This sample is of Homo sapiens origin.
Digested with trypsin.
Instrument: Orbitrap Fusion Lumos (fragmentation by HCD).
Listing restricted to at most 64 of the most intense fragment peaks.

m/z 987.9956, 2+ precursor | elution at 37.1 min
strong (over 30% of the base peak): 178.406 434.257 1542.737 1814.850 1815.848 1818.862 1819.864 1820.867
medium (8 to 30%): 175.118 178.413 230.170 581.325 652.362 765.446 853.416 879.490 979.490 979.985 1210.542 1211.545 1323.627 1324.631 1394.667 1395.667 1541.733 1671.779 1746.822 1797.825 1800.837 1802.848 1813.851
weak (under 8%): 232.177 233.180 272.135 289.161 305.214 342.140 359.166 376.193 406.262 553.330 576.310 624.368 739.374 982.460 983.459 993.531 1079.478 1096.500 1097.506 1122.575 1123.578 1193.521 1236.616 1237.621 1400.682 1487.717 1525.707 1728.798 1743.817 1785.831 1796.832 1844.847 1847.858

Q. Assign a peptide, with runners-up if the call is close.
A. [TMTpro]-EFALNNENYSLSNR
Certainty: 0.99

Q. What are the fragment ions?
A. 434.26 b1, 979.99 precursor-17^2+ iso1, 652.36 b3, 979.49 precursor-17^2+, 1395.67 y12 iso1, 1211.55 y10 iso1, 853.42 y7, 581.33 b2, 765.45 b4, 175.12 y1, 1210.54 y10, 1394.67 y12, 1323.63 y11, 1541.73 y13, 879.49 b5, 305.21 whole tag, 376.19 y3, 576.31 y5, 406.26 a1, 553.33 a2, 1123.58 b7 iso1, 1096.50 y9, 359.17 y3-17, 1122.58 b7, 272.14 y2-17, 983.46 y8 iso1, 993.53 b6, 982.46 y8, 624.37 a3, 1193.52 y10-17, 1236.62 b8, 1079.48 y9-17, 739.37 y6, 289.16 y2

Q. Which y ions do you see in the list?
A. y1, y2, y3, y5, y6, y7, y8, y9, y10, y11, y12 and y13.

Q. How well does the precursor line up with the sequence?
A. Calculation gives m/z 987.9957, hence an error of -0.1 ppm.